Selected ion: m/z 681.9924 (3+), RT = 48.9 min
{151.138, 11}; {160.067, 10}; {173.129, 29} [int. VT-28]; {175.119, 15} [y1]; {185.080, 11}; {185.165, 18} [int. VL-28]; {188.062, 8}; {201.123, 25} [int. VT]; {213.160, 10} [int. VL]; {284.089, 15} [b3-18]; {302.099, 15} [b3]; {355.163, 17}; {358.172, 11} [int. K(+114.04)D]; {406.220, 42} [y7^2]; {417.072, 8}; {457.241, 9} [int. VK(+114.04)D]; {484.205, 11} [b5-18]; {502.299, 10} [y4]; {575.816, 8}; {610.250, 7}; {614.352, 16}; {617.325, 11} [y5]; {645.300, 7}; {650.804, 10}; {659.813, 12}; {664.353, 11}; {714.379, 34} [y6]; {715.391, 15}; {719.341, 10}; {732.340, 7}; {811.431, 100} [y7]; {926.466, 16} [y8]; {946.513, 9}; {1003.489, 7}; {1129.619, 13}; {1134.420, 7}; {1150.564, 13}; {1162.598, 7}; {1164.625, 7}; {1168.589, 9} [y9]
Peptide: EGDVTSGMVK(+114.04)DPPDVLDR
Certainty: 0.90
Formula: C84H138N24O33S | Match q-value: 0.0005 | Organism: Homo sapiens

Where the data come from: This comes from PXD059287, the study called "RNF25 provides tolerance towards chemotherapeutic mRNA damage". The sample derives from Homo sapiens. Sample details: strain: HAP1; material: cells; dose: 5 µM; time: 4 hours; extract: diGly (ubiquitin remnant) peptide enrichment. Digestion: trypsin. How were the spectra acquired? On Q Exactive Plus, using HCD.